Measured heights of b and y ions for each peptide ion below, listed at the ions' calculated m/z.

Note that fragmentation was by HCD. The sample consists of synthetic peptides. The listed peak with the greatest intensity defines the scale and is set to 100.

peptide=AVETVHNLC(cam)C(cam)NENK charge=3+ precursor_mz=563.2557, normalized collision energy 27
759.327	100 "y12++"
171.113	27 "b2+"
694.806	22 "y11++"
594.748	16 "y9++"
644.282	6 "y10++"
808.861	6 "y13++"
824.303	6 "y6+"
1051.430	6 "y8+"
664.272	5 "y5+"
261.156	4 "y2+"
937.387	3 "y7+"
147.113	2 "y1+"
300.155	2 "b3+"
504.241	2 "y4+"
1188.488	2 "y9+"

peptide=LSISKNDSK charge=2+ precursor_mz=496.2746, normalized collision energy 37
147.113	100 "y1+"
678.342	97 "y6+"
234.145	62 "y2+"
201.123	46 "b2+"
791.426	32 "y7+"
463.215	31 "y4+"
878.458	30 "y8+"
591.310	22 "y5+"
339.674	14 "y6++"
439.733	12 "y8++"
758.404	8 "b7+"
349.172	7 "y3+"
396.217	7 "y7++"

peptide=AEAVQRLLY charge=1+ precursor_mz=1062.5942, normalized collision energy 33
862.515	100 "y7+"
655.352	58 "b6+"
881.520	46 "b8+"
272.124	33 "b3+"
371.193	30 "b4+"
768.436	23 "b7+"
201.087	12 "b2+"
564.350	12 "y4+"
499.251	9 "b5+"
692.409	8 "y5+"
295.165	5 "y2+"

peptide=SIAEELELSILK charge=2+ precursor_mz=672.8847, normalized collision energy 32
1144.646	100 "y10+"
201.123	98 "b2+"
944.566	46 "y8+"
815.524	39 "y7+"
460.313	34 "y4+"
702.440	34 "y6+"
1073.609	34 "y9+"
272.160	29 "b3+"
573.397	27 "y5+"
260.197	17 "y2+"
147.113	12 "y1+"
373.281	12 "y3+"
401.203	7 "b4+"
772.372	7 "b7+"
530.246	5 "b5+"
885.456	2 "b8+"

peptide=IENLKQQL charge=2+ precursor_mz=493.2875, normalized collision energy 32
243.134	100 "b2+"
743.441	71 "y6+"
516.314	56 "y4+"
872.484	51 "y7+"
357.177	44 "b3+"
726.414	42 "b6+"
132.102	34 "y1+"
854.473	17 "b7+"
388.219	14 "y3+"
629.398	14 "y5+"

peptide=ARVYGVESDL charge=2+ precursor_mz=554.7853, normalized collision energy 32
646.367	100 "b6+"
977.469	93 "b9+"
775.410	86 "b7+"
132.102	49 "y1+"
547.299	46 "b5+"
247.129	40 "y2+"
862.442	26 "b8+"
490.277	18 "b4+"
228.146	8 "b2+"
334.161	8 "y3+"
327.214	6 "b3+"
323.687	2 "b6++"
388.208	2 "b7++"
463.203	2 "y4+"
431.725	1 "b8++"

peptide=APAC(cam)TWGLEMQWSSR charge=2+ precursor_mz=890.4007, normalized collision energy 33
1093.510	100 "y9+"
1279.589	60 "y10+"
169.097	52 "b2+"
923.404	42 "y7+"
1380.636	38 "y11+"
794.361	34 "y6+"
240.134	30 "b3+"
535.262	24 "y4+"
1036.488	24 "y8+"
349.183	22 "y3+"
1611.704	20 "y13+"
400.165	17 "b4+"
663.321	17 "y5+"
1540.667	17 "y12+"
175.119	12 "y1+"
501.213	10 "b5+"
262.151	9 "y2+"
854.882	9 "y14++"
640.298	3 "y10++"
857.397	3 "b8+"
986.440	3 "b9+"
1431.618	3 "b12+"
687.292	2 "b6+"
744.313	2 "b7+"
1245.539	1 "b11+"

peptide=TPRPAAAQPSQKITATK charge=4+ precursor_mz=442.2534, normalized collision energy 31
487.287	100 "y9++"
594.336	60 "b6+"
665.373	51 "b7+"
555.653	38 "y16+++"
523.299	29 "b5+"
420.245	24 "y4+"
533.329	20 "y5+"
973.568	20 "y9+"
248.160	19 "y2+"
147.113	18 "y1+"
333.190	16 "b7++"
438.761	16 "y8++"
661.424	16 "y6+"
876.515	16 "y8+"
319.198	12 "y3+"
325.194	11 "y9+++"
297.672	10 "b6++"
789.483	9 "y7+"
793.432	9 "b8+"
262.153	8 "b5++"
355.209	7 "b3+"
397.219	5 "b8++"
226.634	3 "b4++"
551.317	3 "y10++"
586.835	3 "y11++"
622.354	3 "y12++"
199.108	2 "b2+"
331.216	2 "y6++"
471.268	2 "y14+++"
706.399	2 "y14++"
395.245	1 "y7++"
759.923	1 "b15++"
810.447	1 "b16++"